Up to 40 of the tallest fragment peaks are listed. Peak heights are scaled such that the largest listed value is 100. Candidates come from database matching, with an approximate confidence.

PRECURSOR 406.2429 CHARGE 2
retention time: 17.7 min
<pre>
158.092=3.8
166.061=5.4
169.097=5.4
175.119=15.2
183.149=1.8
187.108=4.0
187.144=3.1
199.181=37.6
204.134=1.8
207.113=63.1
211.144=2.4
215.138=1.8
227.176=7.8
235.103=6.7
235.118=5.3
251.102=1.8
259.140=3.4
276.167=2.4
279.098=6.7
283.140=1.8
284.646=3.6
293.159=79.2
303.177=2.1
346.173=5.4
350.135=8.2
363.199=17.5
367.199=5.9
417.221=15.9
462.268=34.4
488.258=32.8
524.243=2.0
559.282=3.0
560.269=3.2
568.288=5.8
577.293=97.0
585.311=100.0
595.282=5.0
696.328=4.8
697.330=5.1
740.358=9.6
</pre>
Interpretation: LLPANQR
Confidence: firm, 99%
Also possible: nothing close
PTMs: none
Monoisotopic mass: 810.4712 Da
Bonds covered: 5 of 6
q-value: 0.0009
Protein: Septum site-determining protein MinD (minD2, O67033)
Cleavage: one end was not made by the enzyme
Assignments: 585.311 y5; 293.159 y5++; 199.181 a2; 488.258 y4; 417.221 y3; 175.119 y1; 227.176 b2; 568.288 y5-NH3; 169.097 int PA; 158.092 y1-NH3; 284.646 y5-NH3++; 211.144 int LP; 303.177 y2; 283.140 int PAN; 183.149 int LP-CO

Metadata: This sample is of Aquifex aeolicus origin. Sample details: strain: VF5; material: cells; medium: SME mineral medium with thiosulfate under H2/CO2; time: late exponential phase; extract: total protein extract (5% SDS), S-Trap digestion. Enzyme: trypsin. Instrument: Q Exactive, HCD.